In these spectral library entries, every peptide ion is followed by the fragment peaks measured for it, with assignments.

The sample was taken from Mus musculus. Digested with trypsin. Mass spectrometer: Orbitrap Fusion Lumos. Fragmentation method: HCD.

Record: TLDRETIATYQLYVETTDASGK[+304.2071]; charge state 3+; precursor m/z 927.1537
```text
#1 136.076 [100] [Y immonium]
#2 508.342 [95] [y2]
#3 595.374 [93] [y3]
#4 666.412 [63] [y4]
#5 1001.527 [61] [b9]
#6 983.526 [55] [y7]
#7 1292.650 [48] [b11]
#8 781.439 [47] [y5]
#9 178.260 [47]
#10 900.480 [46] [b8]
#11 451.320 [40] [y1]
#12 882.484 [36] [y6]
#13 292.129 [36] [internal YQ]
#14 1164.589 [32] [b10]
#15 829.445 [29] [b7]
#16 1405.735 [26] [b12]
#17 1377.738 [22] [a12]
#18 230.170 [22]
#19 1112.577 [20] [y8]
#20 235.144 [18] [internal YV-28]
#21 573.793 [18] [b10-18(2+)]
#22 703.872 [17] [b12(2+) isotope]
#23 492.262 [16]
#24 637.822 [16] [b11-18(2+)]
#25 716.359 [15] [b6]
#26 305.214 [15] [whole tag]
#27 393.177 [15] [internal TYQ]
#28 801.446 [15] [a7]
#29 703.371 [14] [b12(2+)]
#30 1569.799 [14] [b13 isotope]
#31 1568.807 [13] [b13]
#32 229.118 [12] [internal LD]
#33 1264.654 [11] [a11]
#34 405.213 [11] [internal YQL]
#35 872.484 [11] [a8]
#36 1541.800 [11] [a13 isotope]
#37 242.150 [11] [internal QL]
#38 1136.591 [11] [a10]
#39 185.092 [10]
#40 646.828 [10] [b11(2+)]
#41 1211.648 [10] [y9]
#42 633.333 [10]
#43 237.124 [10] [internal TY-28]
#44 101.071 [10] [Q immonium]
#45 1540.800 [10] [a13]
#46 277.156 [9] [internal LY]
#47 265.119 [9] [internal TY]
#48 957.506 [9]
#49 961.514 [9]
#50 187.145 [9] [a2]
#51 181.098 [9]
#52 263.140 [9] [internal YV]
#53 249.161 [8] [internal LY-28]
#54 388.290 [8]
#55 110.072 [8]
#56 217.082 [8] [internal TD]
#57 973.536 [7] [a9]
#58 348.258 [7]
#59 1639.872 [7]
#60 559.799 [7]
#61 591.313 [7]
#62 214.156 [7] [internal QL-28]
#63 785.416 [7]
#64 501.270 [7] [b9(2+)]
```
How sure: very high

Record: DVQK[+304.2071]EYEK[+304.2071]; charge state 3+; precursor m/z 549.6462
```text
#1 187.108 [100] [a2]
#2 339.078 [96]
#3 580.363 [82] [y2]
#4 388.288 [78]
#5 451.321 [69] [y1]
#6 210.025 [69]
#7 305.215 [64] [whole tag]
#8 178.258 [38]
#9 215.103 [35] [b2]
#10 743.427 [33] [y3]
#11 562.352 [30] [y2-18]
#12 323.225 [29]
#13 136.076 [28] [Y immonium]
#14 230.170 [26]
#15 239.095 [24]
#16 544.341 [24]
#17 561.368 [23]
#18 101.071 [22] [Q immonium]
#19 307.105 [20]
#20 264.063 [17]
#21 652.889 [16] [y5(2+)]
#22 872.473 [14] [y4]
#23 488.296 [14]
#24 225.043 [13]
#25 299.062 [13]
#26 221.084 [12]
#27 673.384 [12]
#28 178.267 [12]
#29 466.266 [12]
#30 263.079 [11]
#31 336.704 [11]
#32 343.162 [10] [b3]
#33 281.188 [10]
#34 345.709 [10]
#35 102.055 [9] [E immonium]
#36 461.304 [9]
#37 388.236 [9] [b4(2+)]
#38 688.433 [9]
#39 265.119 [8]
#40 405.316 [8]
#41 690.412 [8] [internal QK[+304.2071]E]
#42 854.457 [7] [y4-18]
#43 516.347 [7]
#44 373.066 [7]
#45 232.130 [7]
#46 167.056 [7]
#47 247.107 [7]
#48 589.362 [7]
#49 305.150 [7]
#50 295.103 [7]
#51 904.503 [6] [b5]
#52 541.288 [6]
#53 1149.656 [6]
#54 149.045 [6]
#55 569.363 [6]
#56 339.057 [6]
#57 369.122 [6]
#58 713.407 [6]
#59 175.119 [6]
#60 381.213 [6]
#61 942.459 [6]
#62 533.085 [6]
#63 194.648 [5]
#64 1147.647 [5]
```
How sure: very high